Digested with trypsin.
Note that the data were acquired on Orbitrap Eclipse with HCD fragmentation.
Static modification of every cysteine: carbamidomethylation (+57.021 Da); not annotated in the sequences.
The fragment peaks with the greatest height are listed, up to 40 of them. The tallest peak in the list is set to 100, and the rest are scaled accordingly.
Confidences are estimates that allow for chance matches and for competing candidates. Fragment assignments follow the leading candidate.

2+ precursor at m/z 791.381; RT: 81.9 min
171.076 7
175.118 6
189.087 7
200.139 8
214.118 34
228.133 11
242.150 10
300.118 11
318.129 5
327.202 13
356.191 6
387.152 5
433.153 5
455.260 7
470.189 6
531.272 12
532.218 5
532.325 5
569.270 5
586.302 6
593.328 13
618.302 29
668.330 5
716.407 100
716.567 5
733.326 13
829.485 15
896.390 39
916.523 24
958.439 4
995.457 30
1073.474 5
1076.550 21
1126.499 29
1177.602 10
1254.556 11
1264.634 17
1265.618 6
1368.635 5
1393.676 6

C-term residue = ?
R (arginine).

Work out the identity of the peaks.
171.076 -> b2-H2O, 175.118 -> y1, 189.087 -> b2, 300.118 -> b3-H2O, 318.129 -> b3, 387.152 -> b4-H2O, 532.325 -> y4, 716.407 -> y6, 829.485 -> y7, 916.523 -> y8, 1076.550 -> y9, 1177.602 -> y10, 1264.634 -> y11, 1393.676 -> y12

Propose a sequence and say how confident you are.
TSESTCSLPSPFLR
Match probability: 0.99

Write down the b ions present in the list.
b2 and b3.